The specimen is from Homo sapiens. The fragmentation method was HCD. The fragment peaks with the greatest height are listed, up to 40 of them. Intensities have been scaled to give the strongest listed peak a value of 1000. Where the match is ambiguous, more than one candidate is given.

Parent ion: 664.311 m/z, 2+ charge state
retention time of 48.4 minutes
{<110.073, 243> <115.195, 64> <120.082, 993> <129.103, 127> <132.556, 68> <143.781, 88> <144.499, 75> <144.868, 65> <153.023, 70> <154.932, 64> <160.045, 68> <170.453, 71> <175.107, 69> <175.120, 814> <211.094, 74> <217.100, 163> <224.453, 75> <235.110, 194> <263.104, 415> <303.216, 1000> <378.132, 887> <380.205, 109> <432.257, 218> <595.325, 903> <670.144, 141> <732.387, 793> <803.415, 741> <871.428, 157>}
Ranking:
* FDDFAHYEKR, probability 99%
Chemical formula: C61H82N16O18 | Theoretical neutral mass: 1326.5993 Da | Share of listed intensity explained: 82% | Precursor neutral mass: 1326.607 Da | Residues the ladder does not order: F1-D2
Marked peaks:
* 110.073 = imm H
* 120.082 = imm F
* 175.120 = y1
* 235.110 = a2
* 263.104 = b2
* 303.216 = y2
* 378.132 = b3
* 432.257 = y3
* 595.325 = y4
* 732.387 = y5
* 803.415 = y6